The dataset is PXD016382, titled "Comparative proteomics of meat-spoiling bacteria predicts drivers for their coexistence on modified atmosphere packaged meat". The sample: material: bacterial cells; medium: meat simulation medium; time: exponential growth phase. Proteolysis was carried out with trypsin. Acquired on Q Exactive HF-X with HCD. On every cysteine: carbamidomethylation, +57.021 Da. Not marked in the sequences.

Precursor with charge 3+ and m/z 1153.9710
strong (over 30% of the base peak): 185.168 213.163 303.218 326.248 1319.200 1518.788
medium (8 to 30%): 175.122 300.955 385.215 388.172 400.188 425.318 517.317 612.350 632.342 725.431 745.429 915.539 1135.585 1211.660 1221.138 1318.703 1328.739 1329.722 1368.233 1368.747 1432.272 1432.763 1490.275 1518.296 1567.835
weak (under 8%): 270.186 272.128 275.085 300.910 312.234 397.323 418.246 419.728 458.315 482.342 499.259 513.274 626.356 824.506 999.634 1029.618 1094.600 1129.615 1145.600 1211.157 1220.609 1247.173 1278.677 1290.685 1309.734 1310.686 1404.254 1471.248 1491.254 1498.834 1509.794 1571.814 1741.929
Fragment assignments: 175.122 [y1], 185.168 [a2], 213.163 [b2], 270.186 [int. LVG], 272.128 [int. VGD], 303.218 [y2], 326.248 [b3], 385.215 [int. LVGD], 397.323 [a4], 418.246 [y3], 425.318 [b4], 482.342 [b5], 517.317 [y4], 632.342 [y5], 725.431 [b8], 745.429 [y6], 824.506 [b9], 915.539 [y8], 1129.615 [y21^2], 1211.157 [y22^2], 1211.660 [y22^2 iso1], 1318.703 [y25^2], 1319.200 [y25^2 iso1], 1328.739 [y12], 1368.233 [y26^2], 1432.272 [y28^2], 1432.763 [y28^2 iso1], 1498.834 [y14], 1509.794 [y30-17^2], 1518.296 [y30^2], 1518.788 [y30^2 iso1], 1567.835 [y31^2]
Proposed peptides: {"VILVGDGAVGSAYAFSLVNQGIGNELGIIDVDKR": "99%"}
Modified residues: none
Chemical formula: C154H251N41O49
Calculated mass: 3458.8409 Da
Mass error: +14.5 ppm
Intensity explained: 72%
Bond coverage: 18 of 33
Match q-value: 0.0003
Protein: L-lactate dehydrogenase (ldh, A0A2X0QQL6)
Organism: Brochothrix thermosphacta
Neutral mass: 3458.891 Da
Order not shown by the fragments: V1-I2, G7-A8, G10-A12, A14-Q20, G21-I22, G23-L26, G27-I28